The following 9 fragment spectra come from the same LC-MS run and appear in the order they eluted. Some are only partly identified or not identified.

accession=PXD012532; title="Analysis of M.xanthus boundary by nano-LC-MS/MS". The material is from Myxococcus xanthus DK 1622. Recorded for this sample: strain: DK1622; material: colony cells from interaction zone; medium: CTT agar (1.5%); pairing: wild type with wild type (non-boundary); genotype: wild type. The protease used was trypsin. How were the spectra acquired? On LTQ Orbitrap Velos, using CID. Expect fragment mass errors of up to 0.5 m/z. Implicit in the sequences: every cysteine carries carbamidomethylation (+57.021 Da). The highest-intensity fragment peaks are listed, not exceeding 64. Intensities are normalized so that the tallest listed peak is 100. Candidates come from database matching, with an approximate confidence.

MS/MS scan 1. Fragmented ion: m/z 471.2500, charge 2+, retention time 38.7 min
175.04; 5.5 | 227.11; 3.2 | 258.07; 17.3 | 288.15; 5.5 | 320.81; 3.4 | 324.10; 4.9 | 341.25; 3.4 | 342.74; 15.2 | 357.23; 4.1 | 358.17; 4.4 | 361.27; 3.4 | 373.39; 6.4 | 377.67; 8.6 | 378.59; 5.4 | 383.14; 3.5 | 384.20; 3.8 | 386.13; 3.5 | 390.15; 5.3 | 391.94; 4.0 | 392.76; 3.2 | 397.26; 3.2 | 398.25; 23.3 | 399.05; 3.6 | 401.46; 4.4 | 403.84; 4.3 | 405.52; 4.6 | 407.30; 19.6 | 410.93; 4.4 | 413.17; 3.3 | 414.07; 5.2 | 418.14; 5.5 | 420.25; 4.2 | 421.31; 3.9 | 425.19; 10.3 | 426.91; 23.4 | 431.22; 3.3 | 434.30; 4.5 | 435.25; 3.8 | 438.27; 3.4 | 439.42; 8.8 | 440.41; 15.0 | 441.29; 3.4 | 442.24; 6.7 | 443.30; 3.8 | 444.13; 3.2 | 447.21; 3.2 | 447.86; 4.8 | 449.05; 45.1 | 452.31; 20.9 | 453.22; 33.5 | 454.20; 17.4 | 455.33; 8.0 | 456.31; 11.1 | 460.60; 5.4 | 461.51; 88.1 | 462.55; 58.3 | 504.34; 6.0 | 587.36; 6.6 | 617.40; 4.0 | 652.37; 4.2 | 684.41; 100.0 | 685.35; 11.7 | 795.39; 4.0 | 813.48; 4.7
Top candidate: GAEPPETLK [good, 90%]
Error: -1.2 ppm
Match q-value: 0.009
Protein: Fumarylacetoacetate hydrolase (MXAN_6349, Q1CYQ0)
Ions assigned:
258.07  b3+
342.74  y6++
361.27  y3+
398.25  y7-H2O++
407.30  y7++
452.31  b5+
587.36  y5+
684.41  y6+
685.35  y6+ isotope
813.48  y7+

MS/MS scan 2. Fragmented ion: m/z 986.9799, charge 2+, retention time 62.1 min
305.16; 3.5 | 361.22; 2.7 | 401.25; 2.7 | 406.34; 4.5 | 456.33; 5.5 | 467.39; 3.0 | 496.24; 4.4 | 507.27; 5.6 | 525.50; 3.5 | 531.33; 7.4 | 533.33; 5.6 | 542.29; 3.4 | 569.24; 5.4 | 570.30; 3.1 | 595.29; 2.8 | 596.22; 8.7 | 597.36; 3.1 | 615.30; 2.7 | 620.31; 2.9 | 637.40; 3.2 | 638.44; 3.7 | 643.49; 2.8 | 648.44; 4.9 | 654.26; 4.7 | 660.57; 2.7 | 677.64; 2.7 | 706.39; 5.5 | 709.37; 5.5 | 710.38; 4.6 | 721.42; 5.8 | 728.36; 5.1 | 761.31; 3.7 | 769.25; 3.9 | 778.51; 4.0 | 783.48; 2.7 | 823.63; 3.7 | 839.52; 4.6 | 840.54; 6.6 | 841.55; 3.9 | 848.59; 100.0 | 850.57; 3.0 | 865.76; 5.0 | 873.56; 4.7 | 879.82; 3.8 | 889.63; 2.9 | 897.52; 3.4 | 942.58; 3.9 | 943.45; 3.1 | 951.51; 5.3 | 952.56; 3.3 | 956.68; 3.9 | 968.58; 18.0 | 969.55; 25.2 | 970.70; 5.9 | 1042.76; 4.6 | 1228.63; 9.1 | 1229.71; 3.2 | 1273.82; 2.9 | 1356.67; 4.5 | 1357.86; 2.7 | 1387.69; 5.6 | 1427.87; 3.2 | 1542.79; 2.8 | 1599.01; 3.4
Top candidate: FGQVNAQGEYTSAITGDSK [fair, 80%] / anything else [speculative, 20%]
Ions assigned:
305.16  a3+
406.34  y4+
507.27  y5+
620.31  y6+
728.36  b7-NH3+
778.51  y8+
1228.63  y12+
1229.71  y12+ isotope
1356.67  y13+
1357.86  y13+ isotope

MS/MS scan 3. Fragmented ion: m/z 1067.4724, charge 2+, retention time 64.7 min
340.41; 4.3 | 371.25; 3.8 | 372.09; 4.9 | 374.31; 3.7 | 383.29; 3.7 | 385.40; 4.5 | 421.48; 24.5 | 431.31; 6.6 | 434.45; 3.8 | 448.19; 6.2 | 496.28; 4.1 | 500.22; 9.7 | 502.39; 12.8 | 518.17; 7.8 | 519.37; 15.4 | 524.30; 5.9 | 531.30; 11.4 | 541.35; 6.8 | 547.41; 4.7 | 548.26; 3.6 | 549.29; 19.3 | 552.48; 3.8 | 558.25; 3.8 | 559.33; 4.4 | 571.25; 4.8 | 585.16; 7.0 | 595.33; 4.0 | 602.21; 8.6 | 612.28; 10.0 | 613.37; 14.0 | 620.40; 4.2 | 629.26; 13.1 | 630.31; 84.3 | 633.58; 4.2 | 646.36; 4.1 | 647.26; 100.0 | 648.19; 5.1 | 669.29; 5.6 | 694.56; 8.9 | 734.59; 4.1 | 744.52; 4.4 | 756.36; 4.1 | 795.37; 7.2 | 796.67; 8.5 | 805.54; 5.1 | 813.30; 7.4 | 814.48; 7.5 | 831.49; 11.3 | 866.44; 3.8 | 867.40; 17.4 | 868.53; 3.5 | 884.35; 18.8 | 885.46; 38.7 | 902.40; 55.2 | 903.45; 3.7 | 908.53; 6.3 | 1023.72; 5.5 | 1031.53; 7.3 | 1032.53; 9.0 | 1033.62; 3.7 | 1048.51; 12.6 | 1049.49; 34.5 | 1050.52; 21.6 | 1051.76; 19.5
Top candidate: no confident match

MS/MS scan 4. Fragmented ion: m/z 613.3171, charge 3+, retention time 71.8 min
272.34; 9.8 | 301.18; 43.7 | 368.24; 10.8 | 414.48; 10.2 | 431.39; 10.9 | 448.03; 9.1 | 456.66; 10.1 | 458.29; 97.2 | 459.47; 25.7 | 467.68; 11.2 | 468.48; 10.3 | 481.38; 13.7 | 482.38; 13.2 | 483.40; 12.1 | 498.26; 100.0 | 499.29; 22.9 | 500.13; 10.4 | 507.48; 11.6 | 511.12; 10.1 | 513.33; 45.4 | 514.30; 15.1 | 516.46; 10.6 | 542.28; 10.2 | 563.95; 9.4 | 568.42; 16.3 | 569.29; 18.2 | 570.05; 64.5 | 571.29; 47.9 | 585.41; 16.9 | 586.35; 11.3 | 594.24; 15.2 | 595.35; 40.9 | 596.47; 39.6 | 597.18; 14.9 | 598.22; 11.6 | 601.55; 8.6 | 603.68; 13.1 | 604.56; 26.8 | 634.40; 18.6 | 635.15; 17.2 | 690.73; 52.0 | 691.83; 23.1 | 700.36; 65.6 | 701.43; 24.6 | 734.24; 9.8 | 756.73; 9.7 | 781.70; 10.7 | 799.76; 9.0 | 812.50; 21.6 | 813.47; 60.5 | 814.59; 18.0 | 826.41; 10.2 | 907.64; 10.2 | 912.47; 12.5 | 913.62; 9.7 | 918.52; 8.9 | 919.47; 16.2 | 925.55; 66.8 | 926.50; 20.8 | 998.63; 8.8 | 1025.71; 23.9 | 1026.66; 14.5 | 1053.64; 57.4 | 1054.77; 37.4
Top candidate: NPKPTVDCIIELPGER [good, 90%]
Error: -5.9 ppm
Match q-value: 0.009
Protein: Hydrolase, NUDIX family (MXAN_2568, Q1D986)
Ions assigned:
456.66  b8++
458.29  y4+
459.47  y4+ isotope
513.33  b9++
570.05  b10++
571.29  y5+
601.55  y10++
634.40  b11++
690.73  b12++
700.36  y6+
813.47  y7+
814.59  y7+ isotope
912.47  b8+

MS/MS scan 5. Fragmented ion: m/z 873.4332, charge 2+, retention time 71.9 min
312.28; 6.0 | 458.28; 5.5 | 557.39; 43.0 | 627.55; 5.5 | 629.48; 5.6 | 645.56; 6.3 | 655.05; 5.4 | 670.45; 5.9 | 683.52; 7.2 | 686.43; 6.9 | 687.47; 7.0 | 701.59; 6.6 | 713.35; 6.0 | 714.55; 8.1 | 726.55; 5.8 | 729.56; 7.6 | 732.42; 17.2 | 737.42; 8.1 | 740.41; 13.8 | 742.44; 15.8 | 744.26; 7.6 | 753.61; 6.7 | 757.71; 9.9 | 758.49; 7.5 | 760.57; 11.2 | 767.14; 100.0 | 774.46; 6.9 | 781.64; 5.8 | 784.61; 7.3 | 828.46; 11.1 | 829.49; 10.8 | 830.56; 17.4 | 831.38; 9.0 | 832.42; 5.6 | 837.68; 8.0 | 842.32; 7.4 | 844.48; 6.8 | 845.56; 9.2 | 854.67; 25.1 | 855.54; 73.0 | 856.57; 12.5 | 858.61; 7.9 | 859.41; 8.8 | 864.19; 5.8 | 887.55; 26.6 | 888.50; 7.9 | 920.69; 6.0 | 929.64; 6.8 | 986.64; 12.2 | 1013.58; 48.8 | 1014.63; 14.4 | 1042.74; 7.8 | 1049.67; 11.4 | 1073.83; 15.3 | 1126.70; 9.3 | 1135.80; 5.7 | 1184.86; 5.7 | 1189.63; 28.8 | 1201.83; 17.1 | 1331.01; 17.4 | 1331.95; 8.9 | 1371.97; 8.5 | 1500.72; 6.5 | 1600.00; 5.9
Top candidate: SPGSSPAIECVTGSLGVK [tentative, 40%] / anything else [tentative, 60%]
Ions assigned:
760.57  y8+
781.64  y16++
920.69  y9+
986.64  b10+
1049.67  y10+
1331.01  y13+
1331.95  y13+ isotope
1500.72  b16+
1600.00  b17+

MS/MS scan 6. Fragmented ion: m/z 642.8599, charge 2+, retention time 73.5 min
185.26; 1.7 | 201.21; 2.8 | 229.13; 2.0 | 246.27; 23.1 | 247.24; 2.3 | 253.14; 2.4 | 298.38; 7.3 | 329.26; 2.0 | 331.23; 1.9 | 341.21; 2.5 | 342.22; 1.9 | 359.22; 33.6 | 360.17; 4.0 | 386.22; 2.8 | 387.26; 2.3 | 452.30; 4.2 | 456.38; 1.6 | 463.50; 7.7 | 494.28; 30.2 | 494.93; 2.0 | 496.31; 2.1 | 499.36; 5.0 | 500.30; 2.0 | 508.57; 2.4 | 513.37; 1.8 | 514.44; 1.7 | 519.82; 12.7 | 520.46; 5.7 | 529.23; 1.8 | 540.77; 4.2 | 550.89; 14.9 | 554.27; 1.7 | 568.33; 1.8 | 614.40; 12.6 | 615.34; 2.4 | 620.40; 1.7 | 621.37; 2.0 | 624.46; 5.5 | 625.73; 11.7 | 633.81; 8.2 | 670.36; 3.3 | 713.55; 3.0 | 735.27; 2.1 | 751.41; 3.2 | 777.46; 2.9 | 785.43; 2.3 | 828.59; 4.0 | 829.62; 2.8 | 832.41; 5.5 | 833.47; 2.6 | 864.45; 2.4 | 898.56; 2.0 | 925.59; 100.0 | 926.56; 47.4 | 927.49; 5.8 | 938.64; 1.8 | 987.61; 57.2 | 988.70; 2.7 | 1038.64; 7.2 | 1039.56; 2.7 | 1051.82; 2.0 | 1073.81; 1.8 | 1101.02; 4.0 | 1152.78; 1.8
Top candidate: none found

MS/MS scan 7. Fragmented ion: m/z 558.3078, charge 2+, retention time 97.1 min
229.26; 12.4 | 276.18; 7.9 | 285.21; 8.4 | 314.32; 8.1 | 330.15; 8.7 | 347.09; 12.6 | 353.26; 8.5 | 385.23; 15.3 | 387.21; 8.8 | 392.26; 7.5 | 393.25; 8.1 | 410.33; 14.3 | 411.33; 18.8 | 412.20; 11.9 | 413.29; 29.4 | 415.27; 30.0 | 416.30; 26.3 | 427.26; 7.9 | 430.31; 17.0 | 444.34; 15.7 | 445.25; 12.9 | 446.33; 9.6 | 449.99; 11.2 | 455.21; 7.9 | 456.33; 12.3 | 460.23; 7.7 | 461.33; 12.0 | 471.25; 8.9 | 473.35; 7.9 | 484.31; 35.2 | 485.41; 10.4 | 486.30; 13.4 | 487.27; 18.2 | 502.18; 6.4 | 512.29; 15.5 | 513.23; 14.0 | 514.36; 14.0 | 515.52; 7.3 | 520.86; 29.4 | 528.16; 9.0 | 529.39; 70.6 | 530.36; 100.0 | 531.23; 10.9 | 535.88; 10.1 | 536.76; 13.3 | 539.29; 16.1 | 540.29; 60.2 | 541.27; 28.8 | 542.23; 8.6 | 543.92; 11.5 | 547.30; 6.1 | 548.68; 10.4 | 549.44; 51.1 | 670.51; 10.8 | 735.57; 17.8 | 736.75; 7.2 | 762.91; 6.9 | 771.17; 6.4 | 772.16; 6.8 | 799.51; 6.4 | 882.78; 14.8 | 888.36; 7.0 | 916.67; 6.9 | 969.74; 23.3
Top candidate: not identified

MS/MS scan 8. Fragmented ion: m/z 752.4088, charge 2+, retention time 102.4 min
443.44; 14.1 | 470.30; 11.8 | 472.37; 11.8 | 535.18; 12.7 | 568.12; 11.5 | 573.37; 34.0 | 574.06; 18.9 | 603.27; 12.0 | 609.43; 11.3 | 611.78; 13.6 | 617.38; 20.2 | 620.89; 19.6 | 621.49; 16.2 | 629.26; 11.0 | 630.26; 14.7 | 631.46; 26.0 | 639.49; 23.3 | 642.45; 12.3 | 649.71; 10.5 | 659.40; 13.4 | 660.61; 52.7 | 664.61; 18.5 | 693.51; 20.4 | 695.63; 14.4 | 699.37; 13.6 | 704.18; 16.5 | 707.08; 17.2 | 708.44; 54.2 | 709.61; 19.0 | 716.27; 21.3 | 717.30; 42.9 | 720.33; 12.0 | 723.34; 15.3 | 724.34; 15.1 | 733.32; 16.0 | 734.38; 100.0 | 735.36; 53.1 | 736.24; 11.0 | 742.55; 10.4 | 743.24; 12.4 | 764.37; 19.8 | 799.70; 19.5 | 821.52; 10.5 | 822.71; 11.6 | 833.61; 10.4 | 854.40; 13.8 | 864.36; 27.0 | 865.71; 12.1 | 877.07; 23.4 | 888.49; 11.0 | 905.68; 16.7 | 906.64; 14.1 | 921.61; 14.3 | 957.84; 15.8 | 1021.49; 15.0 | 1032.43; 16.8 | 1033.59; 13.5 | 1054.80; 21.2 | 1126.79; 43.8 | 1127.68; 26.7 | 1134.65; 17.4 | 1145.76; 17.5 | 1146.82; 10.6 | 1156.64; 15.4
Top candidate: unidentified

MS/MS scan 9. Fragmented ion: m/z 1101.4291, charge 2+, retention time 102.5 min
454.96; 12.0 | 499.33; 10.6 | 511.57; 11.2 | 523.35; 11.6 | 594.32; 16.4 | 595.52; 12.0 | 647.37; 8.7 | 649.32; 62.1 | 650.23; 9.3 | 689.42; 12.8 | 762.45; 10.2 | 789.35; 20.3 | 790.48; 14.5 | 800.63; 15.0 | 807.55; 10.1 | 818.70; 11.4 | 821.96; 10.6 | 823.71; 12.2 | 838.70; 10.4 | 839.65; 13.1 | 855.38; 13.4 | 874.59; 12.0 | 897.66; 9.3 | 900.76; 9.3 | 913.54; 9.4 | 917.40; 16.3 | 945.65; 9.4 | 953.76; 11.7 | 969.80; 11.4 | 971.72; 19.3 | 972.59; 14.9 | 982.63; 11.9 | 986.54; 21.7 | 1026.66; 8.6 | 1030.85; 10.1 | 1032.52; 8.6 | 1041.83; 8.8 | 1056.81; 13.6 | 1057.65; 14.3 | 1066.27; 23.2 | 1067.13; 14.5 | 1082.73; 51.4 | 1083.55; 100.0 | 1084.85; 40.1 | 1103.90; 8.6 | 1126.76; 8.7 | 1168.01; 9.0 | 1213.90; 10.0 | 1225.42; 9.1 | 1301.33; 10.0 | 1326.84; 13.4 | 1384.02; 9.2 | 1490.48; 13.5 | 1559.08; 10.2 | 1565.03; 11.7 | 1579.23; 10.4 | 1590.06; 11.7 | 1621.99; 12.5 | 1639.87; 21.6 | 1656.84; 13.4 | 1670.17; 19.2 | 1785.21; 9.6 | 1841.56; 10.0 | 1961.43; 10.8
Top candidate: unknown